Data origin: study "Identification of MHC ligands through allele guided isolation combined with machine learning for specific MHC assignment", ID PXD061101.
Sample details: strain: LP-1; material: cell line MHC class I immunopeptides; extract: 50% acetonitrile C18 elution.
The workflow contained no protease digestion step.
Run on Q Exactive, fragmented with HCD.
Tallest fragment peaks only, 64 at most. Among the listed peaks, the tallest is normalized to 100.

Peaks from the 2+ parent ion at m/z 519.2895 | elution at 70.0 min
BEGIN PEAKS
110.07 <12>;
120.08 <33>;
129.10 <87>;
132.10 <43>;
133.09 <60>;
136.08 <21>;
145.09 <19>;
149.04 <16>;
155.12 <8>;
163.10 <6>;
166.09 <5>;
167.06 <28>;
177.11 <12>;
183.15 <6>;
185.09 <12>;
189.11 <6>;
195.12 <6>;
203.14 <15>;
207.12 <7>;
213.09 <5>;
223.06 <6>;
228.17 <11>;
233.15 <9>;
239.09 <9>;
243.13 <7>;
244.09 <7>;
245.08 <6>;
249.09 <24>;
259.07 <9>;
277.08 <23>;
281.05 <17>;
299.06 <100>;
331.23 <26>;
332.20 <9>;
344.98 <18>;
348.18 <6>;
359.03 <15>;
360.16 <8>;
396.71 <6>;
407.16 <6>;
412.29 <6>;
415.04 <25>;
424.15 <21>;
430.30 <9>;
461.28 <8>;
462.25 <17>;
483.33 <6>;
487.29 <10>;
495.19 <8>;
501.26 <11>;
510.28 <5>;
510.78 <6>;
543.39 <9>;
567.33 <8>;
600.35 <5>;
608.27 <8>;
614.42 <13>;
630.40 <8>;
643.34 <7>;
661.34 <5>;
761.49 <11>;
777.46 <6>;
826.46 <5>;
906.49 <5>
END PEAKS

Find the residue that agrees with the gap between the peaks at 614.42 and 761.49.
That is a gap of 147.07, so it matches phenylalanine (F) (residue mass 147.07).

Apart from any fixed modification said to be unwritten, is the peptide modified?
Yes. What should be reported: oxidation on M1.

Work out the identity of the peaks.
132.10 y1 +L, 203.14 y2 +A, 331.23 y3 +K, 430.30 y4 +V, 543.39 y5 +L, 614.42 y6 +A, 761.49 y7 +F, 277.08 b2 +M[Oxidation]E, 424.15 b3 +F, 495.19 b4 +A, 608.27 b5 +L, 412.29 y4-H2O, 213.09 b2-CH4SO, 259.07 b2-H2O, 360.16 b3-CH4SO, 643.34 b6-CH4SO, 249.09 a2, 487.29 p-CH4SO²⁺, 510.28 p-H2O²⁺, 510.78 p-NH3²⁺, 332.20 internal-FAL, 120.08 immonium F

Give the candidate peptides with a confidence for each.
1. M[Oxidation]EFALVKAL (high, 99%)

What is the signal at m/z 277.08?
At m/z 277.08: b2, corresponding to the first 2 residues (ME), charge 1+.

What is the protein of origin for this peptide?
Necdin (NDN, Q99608), residues 163 to 171.

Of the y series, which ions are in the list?
y1, y2, y3, y4, y5, y6 and y7.